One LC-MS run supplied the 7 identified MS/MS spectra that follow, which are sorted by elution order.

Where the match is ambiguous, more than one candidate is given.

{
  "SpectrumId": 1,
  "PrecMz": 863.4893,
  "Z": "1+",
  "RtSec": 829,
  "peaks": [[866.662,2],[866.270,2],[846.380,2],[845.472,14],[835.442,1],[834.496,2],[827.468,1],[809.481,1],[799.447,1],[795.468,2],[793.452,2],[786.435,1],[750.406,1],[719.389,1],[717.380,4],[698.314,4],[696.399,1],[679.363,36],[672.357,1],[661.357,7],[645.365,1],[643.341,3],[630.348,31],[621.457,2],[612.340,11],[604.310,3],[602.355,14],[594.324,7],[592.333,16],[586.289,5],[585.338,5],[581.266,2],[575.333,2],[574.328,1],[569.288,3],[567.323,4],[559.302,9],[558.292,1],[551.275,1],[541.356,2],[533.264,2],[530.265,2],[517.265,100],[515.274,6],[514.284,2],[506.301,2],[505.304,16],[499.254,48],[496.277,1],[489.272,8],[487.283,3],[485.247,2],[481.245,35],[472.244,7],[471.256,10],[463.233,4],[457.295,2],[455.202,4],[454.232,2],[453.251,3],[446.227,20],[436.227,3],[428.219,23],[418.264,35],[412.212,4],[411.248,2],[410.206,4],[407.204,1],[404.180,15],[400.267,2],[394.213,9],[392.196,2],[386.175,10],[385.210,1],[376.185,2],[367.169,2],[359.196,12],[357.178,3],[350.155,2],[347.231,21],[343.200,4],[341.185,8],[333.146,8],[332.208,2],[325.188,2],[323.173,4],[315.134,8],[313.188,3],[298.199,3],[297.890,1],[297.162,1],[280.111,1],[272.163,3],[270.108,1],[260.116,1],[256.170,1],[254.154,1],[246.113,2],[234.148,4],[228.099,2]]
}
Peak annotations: y2 +SK at 234.148 | y3 +I at 347.231 | y4 +A at 418.264 | y5 +S at 505.304 | y6 +S at 592.333 | y7 +S at 679.363 | b3 +AIS at 272.163 | b4 +S at 359.196 | b5 +S at 446.227 | b6 +A at 517.265 | b7 +I at 630.348 | b8 +S at 717.380 | y5-H2O at 487.283 | y6-H2O at 574.328 | y7-H2O at 661.357 | b4-H2O at 341.185 | b5-H2O at 428.219 | b6-H2O at 499.254 | b7-H2O at 612.340 | a6 at 489.272 | a7 at 602.355 | precursor-H2O at 845.472 | internal SSA-H2O at 228.099 | internal SSA at 246.113 | internal SSSA at 333.146 | y5 M+1 at 506.301
Likeliest peptide: AISSSAISK (99%)
Formula: C36H66N10O14
Monoisotopic mass: 862.4760 Da
Mass error: +7.0 ppm
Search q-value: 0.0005
Protein's organism: Homo sapiens

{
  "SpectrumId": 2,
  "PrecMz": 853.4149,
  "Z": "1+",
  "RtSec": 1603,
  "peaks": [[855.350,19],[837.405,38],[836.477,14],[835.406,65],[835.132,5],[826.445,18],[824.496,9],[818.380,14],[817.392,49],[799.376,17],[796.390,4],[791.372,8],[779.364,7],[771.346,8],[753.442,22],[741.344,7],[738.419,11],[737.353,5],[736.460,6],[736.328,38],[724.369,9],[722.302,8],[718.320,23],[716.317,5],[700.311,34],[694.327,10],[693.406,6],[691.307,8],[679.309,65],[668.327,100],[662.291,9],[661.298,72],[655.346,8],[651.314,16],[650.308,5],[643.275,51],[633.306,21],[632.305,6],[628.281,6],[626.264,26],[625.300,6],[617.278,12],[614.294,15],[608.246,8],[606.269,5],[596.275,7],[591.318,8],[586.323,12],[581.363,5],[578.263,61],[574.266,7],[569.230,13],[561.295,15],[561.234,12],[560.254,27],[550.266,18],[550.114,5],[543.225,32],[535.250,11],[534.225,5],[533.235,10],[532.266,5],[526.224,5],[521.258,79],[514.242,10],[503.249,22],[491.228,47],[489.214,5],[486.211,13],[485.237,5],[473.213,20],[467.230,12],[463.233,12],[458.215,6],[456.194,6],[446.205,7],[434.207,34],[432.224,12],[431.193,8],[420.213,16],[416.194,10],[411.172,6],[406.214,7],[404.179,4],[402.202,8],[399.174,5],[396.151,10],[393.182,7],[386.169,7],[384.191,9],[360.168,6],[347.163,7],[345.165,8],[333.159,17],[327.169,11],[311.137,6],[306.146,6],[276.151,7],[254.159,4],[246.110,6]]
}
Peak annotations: y3 +TGV at 276.151 | y5 +GS at 420.213 | y6 +T at 521.258 | y7 +F at 668.327 | y8 +Q at 796.390 | b3 +GQF at 333.159 | b4 +T at 434.207 | b5 +G at 491.228 | b6 +S at 578.263 | b7 +T at 679.309 | b8 +G at 736.328 | y5-H2O at 402.202 | y6-H2O at 503.249 | y7-H2O at 650.308 | y8-NH3 at 779.364 | b4-H2O at 416.194 | b5-H2O at 473.213 | b6-H2O at 560.254 | b6-NH3 at 561.234 | b7-H2O at 661.298 | b7-NH3 at 662.291 | b8-H2O at 718.320 | a4 at 406.214 | a5 at 463.233 | a6 at 550.266 | a7 at 651.314 | precursor-H2O at 835.406 | internal TGS at 246.110 | internal FTG at 306.146 | internal TGST at 347.163 | internal FTGS at 393.182
Likeliest peptide: GQFTGSTGV (99%)
Formula: C36H56N10O14
Monoisotopic mass: 852.3977 Da
Mass error: +11.6 ppm
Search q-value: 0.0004
Protein's organism: Homo sapiens

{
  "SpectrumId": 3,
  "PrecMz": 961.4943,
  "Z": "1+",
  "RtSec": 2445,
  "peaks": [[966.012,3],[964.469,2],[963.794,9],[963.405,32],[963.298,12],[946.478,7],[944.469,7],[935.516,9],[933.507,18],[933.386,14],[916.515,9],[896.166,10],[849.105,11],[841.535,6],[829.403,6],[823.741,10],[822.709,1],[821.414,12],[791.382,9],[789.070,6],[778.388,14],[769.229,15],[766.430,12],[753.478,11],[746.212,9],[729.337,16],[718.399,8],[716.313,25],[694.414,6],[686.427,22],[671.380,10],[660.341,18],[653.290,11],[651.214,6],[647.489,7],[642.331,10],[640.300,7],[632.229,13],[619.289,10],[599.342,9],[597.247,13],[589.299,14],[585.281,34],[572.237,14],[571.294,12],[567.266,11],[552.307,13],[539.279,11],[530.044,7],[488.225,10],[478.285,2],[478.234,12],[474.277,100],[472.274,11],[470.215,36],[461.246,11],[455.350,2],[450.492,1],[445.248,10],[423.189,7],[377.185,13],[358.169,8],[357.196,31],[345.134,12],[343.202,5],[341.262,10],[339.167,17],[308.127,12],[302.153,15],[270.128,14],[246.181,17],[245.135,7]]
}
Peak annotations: y2 +KV at 246.181 | y4 +PM at 474.277 | y5 +D at 589.299 | y6 +A at 660.341 | y7 +M at 791.382 | b3 +GLM at 302.153 | b5 +AD at 488.225 | b6 +P at 585.281 | b7 +M at 716.313 | y5-H2O at 571.294 | y6-H2O at 642.331 | b5-H2O at 470.215 | b6-H2O at 567.266 | precursor-NH3 at 944.469 | internal PMK at 357.196
Likeliest peptide: GLMADPMKV (99%)
Formula: C41H72N10O12S2
Monoisotopic mass: 960.4773 Da
Mass error: +10.2 ppm
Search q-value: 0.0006
Protein's organism: Homo sapiens

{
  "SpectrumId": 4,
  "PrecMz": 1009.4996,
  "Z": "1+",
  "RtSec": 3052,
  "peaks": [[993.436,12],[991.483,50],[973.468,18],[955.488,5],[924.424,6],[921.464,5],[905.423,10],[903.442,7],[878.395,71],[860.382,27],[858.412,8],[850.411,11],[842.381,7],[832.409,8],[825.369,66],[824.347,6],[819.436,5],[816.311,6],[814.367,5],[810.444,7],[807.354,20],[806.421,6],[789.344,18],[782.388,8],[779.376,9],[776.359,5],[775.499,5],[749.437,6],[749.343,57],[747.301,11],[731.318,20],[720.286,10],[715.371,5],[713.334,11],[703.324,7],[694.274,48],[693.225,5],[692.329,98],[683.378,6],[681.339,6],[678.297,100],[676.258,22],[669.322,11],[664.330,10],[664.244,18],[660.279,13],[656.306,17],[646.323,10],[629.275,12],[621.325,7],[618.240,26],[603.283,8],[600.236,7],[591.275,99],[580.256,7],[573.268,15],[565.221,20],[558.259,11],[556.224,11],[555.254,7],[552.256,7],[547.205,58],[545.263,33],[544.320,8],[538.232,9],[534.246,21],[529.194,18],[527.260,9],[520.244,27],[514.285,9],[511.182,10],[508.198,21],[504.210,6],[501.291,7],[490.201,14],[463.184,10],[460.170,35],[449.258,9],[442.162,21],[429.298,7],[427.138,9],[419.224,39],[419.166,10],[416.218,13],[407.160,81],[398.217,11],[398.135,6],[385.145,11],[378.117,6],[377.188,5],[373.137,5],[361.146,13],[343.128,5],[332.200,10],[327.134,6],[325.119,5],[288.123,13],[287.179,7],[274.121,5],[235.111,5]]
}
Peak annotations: y5 at 534.246 | y7 +SG at 678.297 | y8 +F at 825.369 | b3 +ALF at 332.200 | b4 +S at 419.224 | b6 +GD at 591.275 | b7 +T at 692.329 | b8 +G at 749.343 | b9 +E at 878.395 | y7-H2O at 660.279 | y8-H2O at 807.354 | b6-H2O at 573.268 | b9-H2O at 860.382 | a7 at 664.330 | a9 at 850.411 | precursor-H2O at 991.483 | internal FS at 235.111 | internal TGE at 288.123 | internal FSGD at 407.160
Likeliest peptide: ALFSGDTGEI (99%)
Formula: C44H68N10O17
Monoisotopic mass: 1008.4764 Da
Mass error: +15.8 ppm
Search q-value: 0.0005
Protein's organism: Homo sapiens

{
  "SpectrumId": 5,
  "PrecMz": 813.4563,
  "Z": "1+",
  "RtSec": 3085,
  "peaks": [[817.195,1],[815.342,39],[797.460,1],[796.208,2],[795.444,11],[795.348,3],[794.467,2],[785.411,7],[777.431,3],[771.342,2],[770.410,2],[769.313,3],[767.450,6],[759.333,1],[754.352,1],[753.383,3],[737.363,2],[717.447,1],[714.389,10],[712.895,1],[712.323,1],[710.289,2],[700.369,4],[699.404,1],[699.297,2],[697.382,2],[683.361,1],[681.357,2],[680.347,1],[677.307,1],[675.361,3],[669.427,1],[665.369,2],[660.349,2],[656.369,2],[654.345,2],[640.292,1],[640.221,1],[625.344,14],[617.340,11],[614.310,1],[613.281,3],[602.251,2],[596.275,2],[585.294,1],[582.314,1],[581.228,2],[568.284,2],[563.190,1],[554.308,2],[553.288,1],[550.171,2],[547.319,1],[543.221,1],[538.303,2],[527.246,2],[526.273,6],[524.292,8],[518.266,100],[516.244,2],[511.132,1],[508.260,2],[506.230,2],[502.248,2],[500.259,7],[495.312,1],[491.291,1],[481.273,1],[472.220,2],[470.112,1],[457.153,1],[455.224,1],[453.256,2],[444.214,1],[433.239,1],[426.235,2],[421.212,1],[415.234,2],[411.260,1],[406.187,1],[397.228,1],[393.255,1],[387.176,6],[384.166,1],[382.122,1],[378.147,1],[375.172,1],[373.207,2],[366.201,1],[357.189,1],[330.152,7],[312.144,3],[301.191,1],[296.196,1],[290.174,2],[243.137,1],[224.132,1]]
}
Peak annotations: y3 +TGL at 290.174 | y4 +M at 421.212 | y5 +P at 518.266 | y6 +V at 617.340 | y7 +P at 714.389 | b3 +VPV at 296.196 | b4 +P at 393.255 | b5 +M at 524.292 | b6 +T at 625.344 | y5-H2O at 500.259 | precursor-H2O at 795.444 | internal PMT-H2O at 312.144 | internal PMT at 330.152 | internal PMTG at 387.176 | internal PVPMT at 526.273
Likeliest peptide: VPVPMTGL (99%)
Formula: C37H64N8O10S
Monoisotopic mass: 812.4466 Da
Mass error: +3.0 ppm
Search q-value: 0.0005
Protein's organism: Homo sapiens

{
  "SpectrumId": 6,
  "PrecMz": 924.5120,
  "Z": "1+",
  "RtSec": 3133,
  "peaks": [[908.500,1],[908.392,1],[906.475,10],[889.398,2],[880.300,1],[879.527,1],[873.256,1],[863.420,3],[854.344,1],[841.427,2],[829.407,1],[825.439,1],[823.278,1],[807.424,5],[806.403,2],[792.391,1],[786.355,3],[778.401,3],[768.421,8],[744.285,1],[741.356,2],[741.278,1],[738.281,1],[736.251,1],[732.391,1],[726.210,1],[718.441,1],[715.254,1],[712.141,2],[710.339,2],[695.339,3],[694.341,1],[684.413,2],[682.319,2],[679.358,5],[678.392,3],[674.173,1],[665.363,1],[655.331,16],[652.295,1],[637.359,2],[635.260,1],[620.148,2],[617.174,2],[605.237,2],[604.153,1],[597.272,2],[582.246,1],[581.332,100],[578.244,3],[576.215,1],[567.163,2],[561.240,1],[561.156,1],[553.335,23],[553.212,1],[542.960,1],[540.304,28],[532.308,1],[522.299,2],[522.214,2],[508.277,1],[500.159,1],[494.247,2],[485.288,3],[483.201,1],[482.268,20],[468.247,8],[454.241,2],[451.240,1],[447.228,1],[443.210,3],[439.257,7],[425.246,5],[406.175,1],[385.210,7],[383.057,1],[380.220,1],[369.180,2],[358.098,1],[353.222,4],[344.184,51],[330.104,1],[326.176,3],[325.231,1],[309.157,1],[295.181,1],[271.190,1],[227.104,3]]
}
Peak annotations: y3 +PEV at 344.184 | y5 +PV at 540.304 | y6 +D at 655.331 | y7 +I at 768.421 | b4 at 385.210 | b5 +P at 482.268 | b6 +V at 581.332 | b7 +P at 678.392 | b8 +E at 807.424 | y3-H2O at 326.176 | y4-H2O at 425.246 | y5-H2O at 522.299 | a6 at 553.335 | internal PE at 227.104
Likeliest peptide: GVIDPVPEV (99%)
Formula: C42H69N9O14
Monoisotopic mass: 923.4964 Da
Mass error: +9.0 ppm
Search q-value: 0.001
Protein's organism: Homo sapiens

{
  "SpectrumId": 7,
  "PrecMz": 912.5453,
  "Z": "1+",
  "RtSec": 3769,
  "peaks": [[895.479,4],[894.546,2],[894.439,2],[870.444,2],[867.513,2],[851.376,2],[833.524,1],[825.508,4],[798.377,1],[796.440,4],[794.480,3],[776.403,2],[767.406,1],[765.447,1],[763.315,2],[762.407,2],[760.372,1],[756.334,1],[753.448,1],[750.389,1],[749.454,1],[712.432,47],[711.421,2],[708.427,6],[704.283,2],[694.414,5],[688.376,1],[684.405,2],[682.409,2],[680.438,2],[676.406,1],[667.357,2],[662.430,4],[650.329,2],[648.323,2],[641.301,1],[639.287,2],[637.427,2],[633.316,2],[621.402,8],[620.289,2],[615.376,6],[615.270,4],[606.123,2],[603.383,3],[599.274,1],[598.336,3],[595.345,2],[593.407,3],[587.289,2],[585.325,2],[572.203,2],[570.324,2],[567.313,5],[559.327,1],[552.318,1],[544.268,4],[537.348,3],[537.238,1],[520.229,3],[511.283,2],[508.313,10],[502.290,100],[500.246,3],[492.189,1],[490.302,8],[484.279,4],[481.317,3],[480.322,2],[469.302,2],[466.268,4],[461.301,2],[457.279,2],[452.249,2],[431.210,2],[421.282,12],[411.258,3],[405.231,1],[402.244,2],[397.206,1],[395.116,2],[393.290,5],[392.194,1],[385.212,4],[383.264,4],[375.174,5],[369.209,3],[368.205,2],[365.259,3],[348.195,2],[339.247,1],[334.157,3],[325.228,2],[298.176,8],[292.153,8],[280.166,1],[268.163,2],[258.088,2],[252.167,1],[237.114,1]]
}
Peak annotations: y3 +SSV at 292.153 | y4 +L at 405.231 | y5 +P at 502.290 | y6 +L at 615.376 | y7 +P at 712.432 | y8 +L at 825.508 | b3 +SLP at 298.176 | b4 +L at 411.258 | b5 +P at 508.313 | b6 +L at 621.402 | b7 +S at 708.427 | y5-H2O at 484.279 | y7-H2O at 694.414 | b5-H2O at 490.302 | b6-H2O at 603.383 | a4 at 383.264 | a5 at 480.322 | a6 at 593.407 | a7 at 680.438 | precursor-H2O at 894.546 | internal PLSS at 385.212 | internal LPLP at 421.282 | internal PLPLSS at 595.345
Likeliest peptide: SLPLPLSSV (99%)
Formula: C42H73N9O13
Monoisotopic mass: 911.5328 Da
Mass error: +5.7 ppm
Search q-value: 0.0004
Protein's organism: Homo sapiens

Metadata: Sample origin: Homo sapiens. Sample conditions: material: pancreatic islets; clinical group: non-diabetic donor; treatment: none (untreated); extract: HLA class I-bound peptides (W6/32 immunoprecipitation). The peptides were not produced by a protease digestion step. Recorded on timsTOF SCP.